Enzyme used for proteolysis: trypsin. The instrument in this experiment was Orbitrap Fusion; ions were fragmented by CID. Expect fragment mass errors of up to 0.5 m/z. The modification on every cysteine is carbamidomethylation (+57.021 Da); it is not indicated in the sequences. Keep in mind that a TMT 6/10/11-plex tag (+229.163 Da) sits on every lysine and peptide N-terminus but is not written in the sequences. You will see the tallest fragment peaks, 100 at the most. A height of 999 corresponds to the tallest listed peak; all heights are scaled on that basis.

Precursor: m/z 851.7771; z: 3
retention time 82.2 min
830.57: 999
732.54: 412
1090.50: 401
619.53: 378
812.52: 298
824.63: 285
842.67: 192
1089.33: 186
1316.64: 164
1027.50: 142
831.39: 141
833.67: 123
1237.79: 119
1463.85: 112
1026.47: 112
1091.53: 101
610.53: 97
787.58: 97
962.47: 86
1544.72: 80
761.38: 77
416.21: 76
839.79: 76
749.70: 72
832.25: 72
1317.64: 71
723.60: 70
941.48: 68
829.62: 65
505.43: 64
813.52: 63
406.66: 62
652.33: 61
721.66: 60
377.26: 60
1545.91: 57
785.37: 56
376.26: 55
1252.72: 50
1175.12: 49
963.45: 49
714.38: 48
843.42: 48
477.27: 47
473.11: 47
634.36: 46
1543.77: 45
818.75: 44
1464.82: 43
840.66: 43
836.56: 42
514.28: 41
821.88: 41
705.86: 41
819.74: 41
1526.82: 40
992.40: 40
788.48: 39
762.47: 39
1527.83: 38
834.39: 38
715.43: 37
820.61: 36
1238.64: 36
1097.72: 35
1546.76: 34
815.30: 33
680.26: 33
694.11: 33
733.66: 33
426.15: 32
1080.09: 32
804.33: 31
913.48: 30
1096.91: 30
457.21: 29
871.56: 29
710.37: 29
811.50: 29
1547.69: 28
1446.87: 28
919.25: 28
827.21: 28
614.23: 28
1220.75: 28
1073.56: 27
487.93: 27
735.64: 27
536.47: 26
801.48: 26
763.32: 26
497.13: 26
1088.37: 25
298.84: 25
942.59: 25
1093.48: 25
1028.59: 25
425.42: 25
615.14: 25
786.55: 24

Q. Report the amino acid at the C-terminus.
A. Lysine (K)

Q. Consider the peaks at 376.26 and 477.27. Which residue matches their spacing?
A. The interval measures 101.01 and matches threonine (T), residue mass 101.05.

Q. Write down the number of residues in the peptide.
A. 18 residues long.

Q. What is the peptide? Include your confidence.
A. {"M(+15.99)PCQSLQPEPINTPTHTK": "99%"}

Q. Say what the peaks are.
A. [(376.26, "y1"), (477.27, "y2"), (812.52, "y5"), (913.48, "y6"), (1027.50, "y7"), (1237.79, "y9"), (619.53, "y9 2+"), (1463.85, "y11"), (732.54, "y11 2+"), (1089.33, "y17 2+"), (377.26, "b1"), (634.36, "b3"), (962.47, "b6"), (1090.50, "b7"), (1316.64, "b9"), (1526.82, "b11"), (610.53, "y9-H2O 2+"), (787.58, "y12-H2O 2+"), (1073.56, "b7-NH3"), (813.52, "y5 13C"), (963.45, "b6 13C"), (1028.59, "y7 13C"), (1091.53, "b7 13C"), (1238.64, "y9 13C"), (1317.64, "b9 13C"), (1464.82, "y11 13C"), (1527.83, "b11 13C")]

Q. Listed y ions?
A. y1, y2, y5, y6, y7, y9, y11 and y17.

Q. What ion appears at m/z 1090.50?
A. The peak at m/z 1090.50 is the ion b7, which here means the first 7 residues (MPCQSLQ), charge 1+.